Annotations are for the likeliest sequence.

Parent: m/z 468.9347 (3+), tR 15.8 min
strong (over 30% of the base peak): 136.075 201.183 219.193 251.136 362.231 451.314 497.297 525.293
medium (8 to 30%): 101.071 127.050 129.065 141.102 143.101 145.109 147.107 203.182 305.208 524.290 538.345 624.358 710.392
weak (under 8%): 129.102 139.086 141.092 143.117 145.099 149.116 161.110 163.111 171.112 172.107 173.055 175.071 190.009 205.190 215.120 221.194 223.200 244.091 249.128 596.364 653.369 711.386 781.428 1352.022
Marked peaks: {"y1": 451.314, "y2": 538.345, "y3": 653.369, "y4": 710.392, "y5": 781.428, "b1": 362.231, "b2": 525.293, "b3": 624.358, "a2": 497.297, "a3": 596.364, "int AG-CO": 101.071, "int AG": 129.065, "int VA-CO": 143.117, "int VA": 171.112, "int GD": 173.055, "int AGD": 244.091, "immonium Y": 136.075, "cleaved tag": 305.208}
Match: [iTRAQ8plex]-GYVAGDSK[iTRAQ8plex]
Match probability: 0.99
PTMs: an iTRAQ 8-plex tag on the N-terminus and an iTRAQ 8-plex tag on K8; Molecular formula: C48[13C]14H101N15[15N]2O19; Monoisotopic mass: 1403.7870 Da; Error: -3.4 ppm; Explained intensity: 58%; Bond coverage: 7 of 7; Residues whose order the peaks leave open: none

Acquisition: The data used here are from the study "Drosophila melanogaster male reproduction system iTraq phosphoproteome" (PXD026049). The biological source of the sample is Drosophila melanogaster. Sample conditions: material: male reproductive system (testis, accessory gland, ejaculatory duct, ejaculatory bulb); extract: TiO2 phosphopeptide enrichment; mixed conditions: Wolbachia wMel-infected and uninfected males, 3 replicates each. Proteolysis was carried out with trypsin. Acquisition: HCD on Q Exactive HF.